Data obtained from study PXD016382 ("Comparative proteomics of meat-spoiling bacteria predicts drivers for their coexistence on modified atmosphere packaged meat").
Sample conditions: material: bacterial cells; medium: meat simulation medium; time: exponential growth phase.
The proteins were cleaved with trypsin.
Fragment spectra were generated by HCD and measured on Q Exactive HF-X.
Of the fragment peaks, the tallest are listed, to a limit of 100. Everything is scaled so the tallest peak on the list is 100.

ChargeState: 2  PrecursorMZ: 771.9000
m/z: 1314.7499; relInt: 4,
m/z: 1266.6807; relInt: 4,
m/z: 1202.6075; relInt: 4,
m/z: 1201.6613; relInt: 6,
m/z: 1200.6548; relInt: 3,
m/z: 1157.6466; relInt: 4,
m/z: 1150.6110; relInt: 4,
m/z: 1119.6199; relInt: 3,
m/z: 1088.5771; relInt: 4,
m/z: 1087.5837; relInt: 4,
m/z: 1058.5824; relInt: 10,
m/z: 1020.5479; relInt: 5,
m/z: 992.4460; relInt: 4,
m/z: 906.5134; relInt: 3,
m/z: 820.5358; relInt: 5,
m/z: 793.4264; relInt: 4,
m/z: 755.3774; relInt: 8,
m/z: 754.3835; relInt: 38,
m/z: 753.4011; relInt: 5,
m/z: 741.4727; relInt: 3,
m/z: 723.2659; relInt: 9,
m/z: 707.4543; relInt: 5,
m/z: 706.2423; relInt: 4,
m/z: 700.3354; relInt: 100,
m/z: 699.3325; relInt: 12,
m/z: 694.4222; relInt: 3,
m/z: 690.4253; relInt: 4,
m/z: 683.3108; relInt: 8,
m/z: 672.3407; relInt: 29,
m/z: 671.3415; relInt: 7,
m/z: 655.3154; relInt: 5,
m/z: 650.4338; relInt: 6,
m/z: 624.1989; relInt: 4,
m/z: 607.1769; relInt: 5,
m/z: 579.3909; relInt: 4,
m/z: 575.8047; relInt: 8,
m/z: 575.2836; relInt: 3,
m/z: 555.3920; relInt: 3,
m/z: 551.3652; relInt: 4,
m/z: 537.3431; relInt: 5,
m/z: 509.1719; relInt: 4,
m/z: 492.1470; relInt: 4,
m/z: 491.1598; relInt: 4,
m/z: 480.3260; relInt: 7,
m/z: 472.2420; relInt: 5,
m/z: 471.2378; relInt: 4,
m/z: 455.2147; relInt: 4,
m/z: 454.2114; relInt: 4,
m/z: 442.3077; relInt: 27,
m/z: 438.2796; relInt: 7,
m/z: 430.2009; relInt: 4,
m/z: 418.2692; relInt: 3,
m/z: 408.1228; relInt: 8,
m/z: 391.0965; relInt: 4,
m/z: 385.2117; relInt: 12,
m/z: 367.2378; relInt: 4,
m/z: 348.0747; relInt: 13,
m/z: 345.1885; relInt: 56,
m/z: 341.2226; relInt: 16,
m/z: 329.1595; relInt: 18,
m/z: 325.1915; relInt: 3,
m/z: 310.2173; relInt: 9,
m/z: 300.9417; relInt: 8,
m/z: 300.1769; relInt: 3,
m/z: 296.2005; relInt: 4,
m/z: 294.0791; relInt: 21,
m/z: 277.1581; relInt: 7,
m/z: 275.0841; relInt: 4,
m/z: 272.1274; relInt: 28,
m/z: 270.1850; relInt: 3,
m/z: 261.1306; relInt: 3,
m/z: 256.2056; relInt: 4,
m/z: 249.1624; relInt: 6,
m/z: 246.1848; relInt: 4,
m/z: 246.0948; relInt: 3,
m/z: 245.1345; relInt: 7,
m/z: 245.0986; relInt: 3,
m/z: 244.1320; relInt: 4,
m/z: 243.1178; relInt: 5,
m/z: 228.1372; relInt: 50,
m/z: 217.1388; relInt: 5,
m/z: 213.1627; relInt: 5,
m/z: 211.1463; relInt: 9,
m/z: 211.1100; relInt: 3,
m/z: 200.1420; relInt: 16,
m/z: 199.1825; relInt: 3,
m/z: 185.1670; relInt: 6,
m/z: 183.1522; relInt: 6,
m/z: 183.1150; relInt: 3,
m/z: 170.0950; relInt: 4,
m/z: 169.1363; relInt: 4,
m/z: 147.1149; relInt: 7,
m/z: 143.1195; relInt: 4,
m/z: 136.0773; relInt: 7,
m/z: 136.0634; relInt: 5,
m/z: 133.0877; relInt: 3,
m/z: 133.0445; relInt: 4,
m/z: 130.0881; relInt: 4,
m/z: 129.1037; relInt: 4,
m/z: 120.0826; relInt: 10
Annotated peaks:
294.0791,y2 +C(cam)D
408.1228,y3 +N
509.1719,y4 +T
624.1989,y5 +D
723.2659,y6 +V
992.4460,y9 +VGI
228.1372,b2 +LN
341.2226,b3 +I
438.2796,b4 +P
551.3652,b5 +I
650.4338,b6 +V
707.4543,b7 +G
820.5358,b8 +I
391.0965,y3-NH3
491.1598,y4-H2O
492.1470,y4-NH3
607.1769,y5-NH3
706.2423,y6-NH3
211.1100,b2-NH3
690.4253,b7-NH3
200.1420,a2
270.1850,internal IVG
310.2173,internal PIV
325.1915,internal NIP
367.2378,internal PIVG
385.2117,internal GIVD
430.2009,internal VDTN
480.3260,internal PIVGI
579.3909,internal PIVGIV
133.0445,imm C(cam)
Sequences that fit:
1. LNIPIVGIVDTNC(cam)D (very likely, 90%)
PTMs: carbamidomethylation on C13 | Calculated mass: 1541.7759 Da | Intensity explained: 28% | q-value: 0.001 | Measured neutral mass: 1541.785 Da | Specificity: one end was not made by the enzyme | Stretches of unproven order: L1-N2, C13-D14